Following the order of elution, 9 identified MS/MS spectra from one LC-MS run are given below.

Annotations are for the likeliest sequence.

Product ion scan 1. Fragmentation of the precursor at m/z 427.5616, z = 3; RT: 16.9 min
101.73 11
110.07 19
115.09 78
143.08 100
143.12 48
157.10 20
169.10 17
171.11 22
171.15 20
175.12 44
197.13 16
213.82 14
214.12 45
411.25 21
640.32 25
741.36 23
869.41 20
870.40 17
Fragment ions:
- 175.12: y1
- 411.25: y3
- 640.32: y6
- 741.36: y7
- 869.41: y9
- 143.08: b2
- 214.12: b3
- 115.09: a2
- 143.12: internal-AV-CO
- 157.10: internal-VG
- 171.11: internal-AV
- 110.07: imm. H
Best candidate: AAAVVGATGGDVHR
Reliability: confident

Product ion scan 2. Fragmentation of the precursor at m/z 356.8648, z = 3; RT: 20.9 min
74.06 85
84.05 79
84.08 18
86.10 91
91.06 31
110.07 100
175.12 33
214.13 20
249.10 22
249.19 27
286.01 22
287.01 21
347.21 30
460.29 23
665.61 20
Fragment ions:
- 175.12: y1
- 347.21: y3
- 460.29: y4
- 74.06: a1
- 84.05: imm. E-H2O
- 86.10: imm. L/I
- 110.07: imm. H
Best candidate: TQLEHLTAR
Reliability: fairly confident

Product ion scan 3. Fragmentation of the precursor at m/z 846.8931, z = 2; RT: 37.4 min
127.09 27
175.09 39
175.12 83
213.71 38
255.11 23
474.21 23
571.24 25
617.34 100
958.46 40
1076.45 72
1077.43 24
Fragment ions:
- 175.12: y1
- 617.34: y5
- 958.46: y8
- 474.21: b4
- 1076.45: b9
- 571.24: b5-NH3
- 175.09: a2
Best candidate: AMRDNFPEDNTINR
Reliability: fairly confident

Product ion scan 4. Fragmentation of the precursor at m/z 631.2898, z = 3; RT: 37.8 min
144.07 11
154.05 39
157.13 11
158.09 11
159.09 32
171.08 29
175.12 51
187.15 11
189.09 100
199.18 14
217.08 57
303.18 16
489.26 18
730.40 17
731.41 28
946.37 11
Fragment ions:
- 175.12: y1
- 303.18: y3
- 489.26: y4
- 730.40: y7
- 217.08: b2
- 158.09: y1-NH3
- 189.09: a2
- 159.09: imm. W
Best candidate: SEETNDRTNDGALWGAR
Reliability: fairly confident

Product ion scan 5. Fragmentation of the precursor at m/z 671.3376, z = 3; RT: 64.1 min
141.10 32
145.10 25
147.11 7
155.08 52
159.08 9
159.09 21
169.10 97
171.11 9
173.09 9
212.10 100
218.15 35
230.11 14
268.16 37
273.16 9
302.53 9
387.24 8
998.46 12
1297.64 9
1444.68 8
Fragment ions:
- 147.11: y1
- 218.15: y2
- 998.46: y9
- 1297.64: y11
- 1444.68: y12
- 173.09: b2
- 230.11: b3
- 155.08: b2-H2O
- 212.10: b3-H2O
- 145.10: a2
- 141.10: internal-AP-CO
- 159.08: internal-TG
- 169.10: internal-AP
- 171.11: internal-AV
- 268.16: internal-PAV
- 159.09: imm. W
Best candidate: ATGAPAVFWLDADRAHDAK
Reliability: fairly confident

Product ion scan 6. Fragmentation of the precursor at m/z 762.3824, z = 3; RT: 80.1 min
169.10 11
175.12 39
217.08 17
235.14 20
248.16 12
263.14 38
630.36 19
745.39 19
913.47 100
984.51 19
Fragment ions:
- 175.12: y1
- 630.36: y6
- 745.39: y7
- 913.47: y9
- 984.51: y10
- 263.14: b2
- 235.14: a2
- 169.10: internal-AP
Best candidate: VYLGGPDDGSQIVAPADAEIAAR
Reliability: fairly confident

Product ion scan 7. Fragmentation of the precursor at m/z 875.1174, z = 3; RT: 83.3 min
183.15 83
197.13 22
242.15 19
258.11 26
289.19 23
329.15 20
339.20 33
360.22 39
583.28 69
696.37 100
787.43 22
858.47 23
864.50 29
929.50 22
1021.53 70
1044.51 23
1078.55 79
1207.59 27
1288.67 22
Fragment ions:
- 289.19: y3
- 360.22: y4
- 787.43: y9
- 858.47: y10
- 929.50: y11
- 1207.59: y13
- 583.28: b5
- 696.37: b6
- 1021.53: b9
- 1078.55: b10
- 1288.67: b12
- 197.13: internal-PV
- 242.15: internal-IQ
- 258.11: internal-DAA
- 329.15: internal-DAAA
- 339.20: internal-PIQ
Best candidate: ERAPELPVEGPIQYDAAADAAVAAAK
Reliability: fairly confident

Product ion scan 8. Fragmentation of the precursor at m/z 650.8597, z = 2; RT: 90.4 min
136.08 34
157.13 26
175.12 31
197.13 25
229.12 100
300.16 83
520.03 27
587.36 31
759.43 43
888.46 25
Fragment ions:
- 175.12: y1
- 759.43: y7
- 229.12: b2
- 300.16: b3
Best candidate: IDALEATIGELR
Reliability: confident

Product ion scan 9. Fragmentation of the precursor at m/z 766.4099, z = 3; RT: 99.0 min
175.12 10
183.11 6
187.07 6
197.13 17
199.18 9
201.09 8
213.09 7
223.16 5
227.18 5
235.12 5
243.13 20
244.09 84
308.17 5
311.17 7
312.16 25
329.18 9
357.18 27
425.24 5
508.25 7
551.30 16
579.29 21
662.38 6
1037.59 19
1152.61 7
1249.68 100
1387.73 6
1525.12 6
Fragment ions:
- 175.12: y1
- 662.38: y6
- 1037.59: y9
- 1152.61: y10
- 1249.68: y11
- 244.09: b3
- 357.18: b4
- 329.18: a4
- 187.07: internal-GE
- 199.18: internal-LL-CO
- 201.09: internal-AE
- 213.09: internal-PD
- 227.18: internal-LL
- 243.13: internal-EL
- 308.17: internal-GLH
- 312.16: internal-PDV
- 425.24: internal-PDVL
Best candidate: GGELLAEAGLHPDVLYTSVLSR
Reliability: fairly confident

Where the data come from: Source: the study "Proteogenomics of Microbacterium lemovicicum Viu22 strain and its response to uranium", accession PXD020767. Biological source: Microbacterium sp. LEw-1055. The sample: strain: Viu22. The protease here was trypsin. The mass spectrometer was Q Exactive HF.